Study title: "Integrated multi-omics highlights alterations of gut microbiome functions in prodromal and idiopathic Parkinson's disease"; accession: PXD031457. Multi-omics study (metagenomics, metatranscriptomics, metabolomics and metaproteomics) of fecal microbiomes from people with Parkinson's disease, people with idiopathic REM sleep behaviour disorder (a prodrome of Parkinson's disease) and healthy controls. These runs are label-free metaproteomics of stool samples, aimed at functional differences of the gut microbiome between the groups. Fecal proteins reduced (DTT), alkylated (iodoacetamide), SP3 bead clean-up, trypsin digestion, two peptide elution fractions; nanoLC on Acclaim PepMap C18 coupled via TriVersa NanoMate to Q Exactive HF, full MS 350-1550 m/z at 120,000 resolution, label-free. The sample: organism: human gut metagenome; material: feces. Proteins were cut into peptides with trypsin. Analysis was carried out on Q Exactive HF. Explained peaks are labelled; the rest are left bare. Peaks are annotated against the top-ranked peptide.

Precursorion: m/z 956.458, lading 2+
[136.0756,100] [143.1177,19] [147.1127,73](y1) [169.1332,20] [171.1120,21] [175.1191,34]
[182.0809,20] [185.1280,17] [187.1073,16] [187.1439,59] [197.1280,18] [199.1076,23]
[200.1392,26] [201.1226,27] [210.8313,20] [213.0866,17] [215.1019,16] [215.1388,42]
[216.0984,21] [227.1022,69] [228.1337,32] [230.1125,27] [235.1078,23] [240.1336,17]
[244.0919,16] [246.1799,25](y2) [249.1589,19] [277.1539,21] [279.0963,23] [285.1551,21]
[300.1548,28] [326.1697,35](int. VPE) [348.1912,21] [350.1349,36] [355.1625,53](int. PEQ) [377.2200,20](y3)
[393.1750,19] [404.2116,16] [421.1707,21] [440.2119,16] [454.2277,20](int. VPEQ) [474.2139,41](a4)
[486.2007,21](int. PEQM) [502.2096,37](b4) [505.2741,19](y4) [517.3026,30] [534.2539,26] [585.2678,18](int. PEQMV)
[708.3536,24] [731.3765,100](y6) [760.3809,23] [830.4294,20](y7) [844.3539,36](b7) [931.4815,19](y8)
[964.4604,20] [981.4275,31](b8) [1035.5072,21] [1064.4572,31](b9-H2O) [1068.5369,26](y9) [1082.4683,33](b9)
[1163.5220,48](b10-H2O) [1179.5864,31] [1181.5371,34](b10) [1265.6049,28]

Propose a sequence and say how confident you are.
(pyro)-QWGFENVHTVPEQMVK
Match confidence: 0.99

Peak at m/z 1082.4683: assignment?
Identity of m/z 1082.4683: b9 - the first 9 residues (QWGFENVHT), charge 1+.

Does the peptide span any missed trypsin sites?
None were missed.